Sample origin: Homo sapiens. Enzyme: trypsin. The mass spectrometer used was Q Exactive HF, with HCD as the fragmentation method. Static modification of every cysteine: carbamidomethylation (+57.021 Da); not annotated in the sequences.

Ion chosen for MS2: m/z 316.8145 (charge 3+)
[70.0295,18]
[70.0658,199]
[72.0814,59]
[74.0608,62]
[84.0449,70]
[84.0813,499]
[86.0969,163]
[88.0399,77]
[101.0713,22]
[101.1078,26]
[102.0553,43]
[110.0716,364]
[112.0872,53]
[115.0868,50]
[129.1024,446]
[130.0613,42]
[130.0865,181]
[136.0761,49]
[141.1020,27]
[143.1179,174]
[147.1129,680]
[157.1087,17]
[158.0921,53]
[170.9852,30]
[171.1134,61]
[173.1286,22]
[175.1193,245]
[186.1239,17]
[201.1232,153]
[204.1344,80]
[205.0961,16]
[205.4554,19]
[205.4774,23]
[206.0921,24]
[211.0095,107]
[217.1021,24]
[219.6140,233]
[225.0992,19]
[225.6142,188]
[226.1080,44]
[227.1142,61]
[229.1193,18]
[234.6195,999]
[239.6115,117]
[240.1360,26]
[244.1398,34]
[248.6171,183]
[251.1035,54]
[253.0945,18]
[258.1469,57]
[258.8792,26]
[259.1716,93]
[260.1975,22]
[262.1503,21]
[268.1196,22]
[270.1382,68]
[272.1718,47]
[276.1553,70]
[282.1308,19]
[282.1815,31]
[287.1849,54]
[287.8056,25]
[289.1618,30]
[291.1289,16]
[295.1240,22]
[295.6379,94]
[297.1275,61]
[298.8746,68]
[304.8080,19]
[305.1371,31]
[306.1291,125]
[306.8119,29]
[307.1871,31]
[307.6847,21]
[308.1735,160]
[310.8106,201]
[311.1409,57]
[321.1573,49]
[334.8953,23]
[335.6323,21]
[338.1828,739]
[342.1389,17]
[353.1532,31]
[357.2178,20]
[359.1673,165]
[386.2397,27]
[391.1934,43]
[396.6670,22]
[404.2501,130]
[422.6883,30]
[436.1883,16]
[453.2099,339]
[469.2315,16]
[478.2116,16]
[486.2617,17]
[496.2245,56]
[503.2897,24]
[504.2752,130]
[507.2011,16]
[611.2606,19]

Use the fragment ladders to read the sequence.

In neutral form, the 3+ precursor at m/z 316.8145 has a mass of 947.422 Da.

y ions, from the C-terminus, starting at water plus a proton (19.018):
y1 175.1193: +156.1015 = R
y2 338.1828: +163.0635 = Y
y3 453.2099: +115.0271 = D
Beyond the last y ion, up to the whole peptide (MH+): 495.22 = residues left unassigned

b ladder as read from the N-terminus, with a proton (1.007) as the base:
b2 244.1398: +243.1325 = possibly D + K, or R + S
b3 359.1673: +115.0275 = D
b4 496.2245: +137.0572 = H
b5 611.2606: +115.0361 = D
Last b ion to MH+ minus water: 319.16 = possibly R + Y

Result: [gap 243.1325]DHDYR, incomplete where a mass is shown.

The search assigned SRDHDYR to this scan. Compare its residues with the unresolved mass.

SR accounts for the 243.1325 gap (calc. 243.133).
Calculated mass 947.421 Da; observed 947.422 Da.

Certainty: very strong
Peak assignments: immonium D (88.0399), immonium H (110.0716), immonium R-NH3 (112.0872), immonium Y (136.0761), y1-H2O (157.1087), y1-NH3 (158.0921), y1 (175.1193), b2-NH3 (227.1142), b4-H2O++ (239.6115), b2 (244.1398), b4++ (248.6171), y6+++ (287.8056), y4++ (295.6379), b5-H2O++ (297.1275), b5++ (306.1291), parent-H2O+++ (310.8106), parent-NH3+++ (311.1409), y2-NH3 (321.1573), y2 (338.1828), b3-NH3 (342.1389), y5++ (353.1532), b3 (359.1673), y6-NH3++ (422.6883), y3-NH3 (436.1883), y3 (453.2099), b4-H2O (478.2116), b4 (496.2245), b5 (611.2606)